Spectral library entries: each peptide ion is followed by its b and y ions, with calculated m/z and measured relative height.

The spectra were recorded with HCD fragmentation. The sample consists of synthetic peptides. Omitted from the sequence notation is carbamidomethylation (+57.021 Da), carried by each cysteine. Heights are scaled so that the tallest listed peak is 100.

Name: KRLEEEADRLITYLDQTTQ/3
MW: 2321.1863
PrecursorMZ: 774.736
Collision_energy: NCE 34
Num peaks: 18
147.076 84 y1
248.124 40 y2
285.203 4 b2
349.172 3 y3
527.330 3 b4
564.294 9 b9(2+)
620.836 3 b10(2+)
656.373 3 b5
677.378 13 b11(2+)
727.902 15 b12(2+)
785.415 3 b6
809.433 37 b13(2+)
865.975 23 b14(2+)
923.489 100 b15(2+)
971.479 8 b8
987.518 24 b16(2+)
1038.042 7 b17(2+)
1088.566 7 b18(2+)

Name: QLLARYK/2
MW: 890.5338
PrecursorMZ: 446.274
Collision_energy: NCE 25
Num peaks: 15
147.113 6 y1
242.150 17 b2
269.161 2 y4(2+)
291.690 1 b5(2+)
310.176 5 y2
325.703 18 y5(2+)
355.234 6 b3
373.221 35 b6(2+)
382.245 5 y6(2+)
466.277 12 y3
537.314 47 y4
582.372 2 b5
650.398 100 y5
745.436 5 b6
763.482 11 y6

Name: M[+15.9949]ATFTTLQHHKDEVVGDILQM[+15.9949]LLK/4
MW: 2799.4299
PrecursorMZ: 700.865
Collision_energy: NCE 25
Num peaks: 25
147.113 35 y1
187.144 7 y3(2+)
219.080 45 b2
260.197 19 y2
320.127 10 b3
373.281 10 y3
381.233 28 y6(2+)
437.775 11 y7(2+)
520.316 15 y4
552.600 21 b14(3+)
585.623 43 b15(3+)
642.972 45 b17(3+)
648.375 82 y5
680.667 45 b18(3+)
718.361 15 b19(3+)
761.459 85 y6
808.950 18 y14(2+)
810.059 19 b21(3+)
827.777 13 y21(3+)
861.460 100 y22(3+)
877.930 18 b15(2+)
885.139 17 y23(3+)
963.954 40 b17(2+)
1020.496 33 b18(2+)
1046.591 39 y9

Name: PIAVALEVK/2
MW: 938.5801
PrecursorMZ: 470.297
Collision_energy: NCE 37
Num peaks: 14
147.113 69 y1
211.144 96 b2
246.181 94 y2
282.181 71 b3
375.224 35 y3
381.250 19 b4
452.287 17 b5
488.308 36 y4
559.345 50 y5
565.371 7 b6
658.413 29 y6
694.413 5 b7
729.451 100 y7
842.535 27 y8

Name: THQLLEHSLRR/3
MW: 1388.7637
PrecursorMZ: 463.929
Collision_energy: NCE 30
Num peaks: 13
175.119 19 y1
239.114 37 b2
334.701 14 y5(2+)
367.172 6 b3
399.222 4 y6(2+)
455.764 10 y7(2+)
480.257 1 b4
512.307 35 y8(2+)
531.336 1 y4
576.336 100 y9(2+)
644.865 6 y10(2+)
668.395 3 y5
910.522 1 y7

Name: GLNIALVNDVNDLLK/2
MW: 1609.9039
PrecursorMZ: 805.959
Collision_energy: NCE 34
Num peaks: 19
147.113 7 y1
171.113 25 b2
260.197 9 y2
285.156 100 b3
373.281 10 y3
398.240 23 b4
469.277 27 b5
488.308 11 y4
582.361 14 b6
602.351 23 y5
681.429 4 b7
701.419 21 y6
816.446 14 y7
930.489 61 y8
1029.557 66 y9
1142.642 59 y10
1213.679 67 y11
1326.763 7 y12
1440.806 1 y13

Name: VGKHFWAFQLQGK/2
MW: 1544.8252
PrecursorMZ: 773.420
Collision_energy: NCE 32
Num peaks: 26
147.113 24 y1
204.134 71 y2
285.192 19 b3
332.193 50 y3
422.251 16 b4
445.277 50 y4
551.285 24 b9(2+)
569.319 54 b5
573.336 24 y5
607.827 15 b10(2+)
631.327 71 y10(2+)
671.856 5 b11(2+)
695.375 15 y11(2+)
700.367 4 b12(2+)
720.404 47 y6
723.886 16 y12(2+)
755.399 36 b6
791.441 63 y7
826.436 29 b7
973.504 24 b8
977.520 100 y8
1101.563 34 b9
1124.589 75 y9
1214.647 26 b10
1261.648 41 y10
1342.705 12 b11

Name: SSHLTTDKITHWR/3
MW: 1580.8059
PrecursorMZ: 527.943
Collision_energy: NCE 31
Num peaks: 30
175.071 6 b2
175.119 12 y1
249.632 9 y3(2+)
300.156 20 y4(2+)
312.130 43 b3
356.698 15 y5(2+)
361.198 17 y2
371.672 1 b7(2+)
420.746 23 y6(2+)
425.214 20 b4
435.719 4 b8(2+)
478.259 14 y7(2+)
492.261 9 b9(2+)
498.257 34 y3
526.262 9 b5
528.783 25 y8(2+)
542.785 2 b10(2+)
579.307 53 y9(2+)
599.305 100 y4
611.315 2 b11(2+)
635.849 55 y10(2+)
704.378 16 y11(2+)
712.389 31 y5
742.337 17 b7
747.894 1 y12(2+)
840.484 5 y6
870.432 9 b8
955.511 4 y7
1056.558 3 y8
1157.606 2 y9

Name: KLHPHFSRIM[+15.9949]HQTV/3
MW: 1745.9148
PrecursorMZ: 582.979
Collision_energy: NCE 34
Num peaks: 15
110.071 86 imm H
118.086 55 y1
219.134 88 y2
242.186 30 b2
347.193 14 y3
379.245 100 b3
484.251 11 y4
632.343 23 b10(2+)
636.319 28 y10(2+)
684.846 89 y11(2+)
700.872 94 b11(2+)
744.371 23 y6
753.375 12 y12(2+)
764.901 31 b12(2+)
815.425 10 b13(2+)

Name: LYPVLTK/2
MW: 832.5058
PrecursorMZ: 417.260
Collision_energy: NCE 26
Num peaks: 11
147.113 2 y1
248.160 9 y2
277.155 12 b2
279.186 30 y5(2+)
360.718 2 y6(2+)
361.245 15 y3
374.207 1 b3
460.313 5 y4
473.276 1 b4
557.366 100 y5
720.429 5 y6